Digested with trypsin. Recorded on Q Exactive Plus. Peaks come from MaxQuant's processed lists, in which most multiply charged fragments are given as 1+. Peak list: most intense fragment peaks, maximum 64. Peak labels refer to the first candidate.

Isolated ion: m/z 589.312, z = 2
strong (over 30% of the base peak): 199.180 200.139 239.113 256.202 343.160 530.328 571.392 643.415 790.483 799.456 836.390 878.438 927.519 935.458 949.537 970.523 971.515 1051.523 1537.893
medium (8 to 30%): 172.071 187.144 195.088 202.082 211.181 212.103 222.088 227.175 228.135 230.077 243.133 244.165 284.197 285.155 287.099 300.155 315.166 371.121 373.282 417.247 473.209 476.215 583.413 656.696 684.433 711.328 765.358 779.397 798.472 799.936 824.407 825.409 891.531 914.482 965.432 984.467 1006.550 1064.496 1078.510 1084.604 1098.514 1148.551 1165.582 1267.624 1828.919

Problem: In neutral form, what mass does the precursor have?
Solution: Subtract 1.00728 from the m/z and multiply the result by 2: 1176.609 Da.

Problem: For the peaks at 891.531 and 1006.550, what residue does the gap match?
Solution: The interval measures 115.019 and matches aspartate (D), residue mass 115.027.

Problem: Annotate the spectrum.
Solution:
y3 +LER	417.25
y4 +I	530.33
y5 +I	643.42
y6 +F	790.48
y7 +T	891.53
y8 +D	1006.55
b2 +GN	172.07
b3 +D	287.10
b4-NH3	371.12

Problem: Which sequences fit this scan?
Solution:
1. GNDTFIILER (confidence 99%)